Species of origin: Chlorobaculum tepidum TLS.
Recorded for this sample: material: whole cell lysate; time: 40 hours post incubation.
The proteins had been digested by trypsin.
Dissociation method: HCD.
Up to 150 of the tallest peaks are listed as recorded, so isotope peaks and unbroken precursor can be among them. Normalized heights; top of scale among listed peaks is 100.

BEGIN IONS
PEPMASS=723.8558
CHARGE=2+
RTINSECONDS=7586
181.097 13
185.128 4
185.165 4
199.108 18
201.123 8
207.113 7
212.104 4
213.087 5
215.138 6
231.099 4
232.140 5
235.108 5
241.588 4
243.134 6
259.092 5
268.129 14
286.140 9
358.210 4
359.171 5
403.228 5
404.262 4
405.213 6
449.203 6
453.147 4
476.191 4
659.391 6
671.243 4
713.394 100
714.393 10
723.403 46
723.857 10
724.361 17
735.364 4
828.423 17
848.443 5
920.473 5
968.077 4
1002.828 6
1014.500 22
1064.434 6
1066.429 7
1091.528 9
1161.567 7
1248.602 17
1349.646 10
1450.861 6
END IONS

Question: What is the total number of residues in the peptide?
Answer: Peptide length = 12 residues.

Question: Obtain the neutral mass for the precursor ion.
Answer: Mass (neutral) 1445.697 Da, computed as (m/z − 1.00728) × 2.

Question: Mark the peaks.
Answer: 403.228 [y3]; 713.394 [y6]; 828.423 [y7]; 1014.500 [y8]; 1161.567 [y9]; 1248.602 [y10]; 1349.646 [y11]; 199.108 [b2]; 286.140 [b3]; 181.097 [b2-H2O]; 268.129 [b3-H2O]; 723.857 [precursor 2+]; 207.113 [internal SF-CO]; 212.104 [internal PN]; 213.087 [internal DP]; 235.108 [internal SF]; 714.393 [y6 M+1]; 724.361 [precursor 2+ M+1]

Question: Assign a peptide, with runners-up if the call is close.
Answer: PTSFWDPNVIDR
Assignment confidence: 99%
Close rivals: none

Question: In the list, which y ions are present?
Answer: y3, y6, y7, y8, y9, y10 and y11.

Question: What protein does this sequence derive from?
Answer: Cysteine synthase/cystathionine beta-synthase family protein (CT1921, Q8KB68), residues 235 to 246.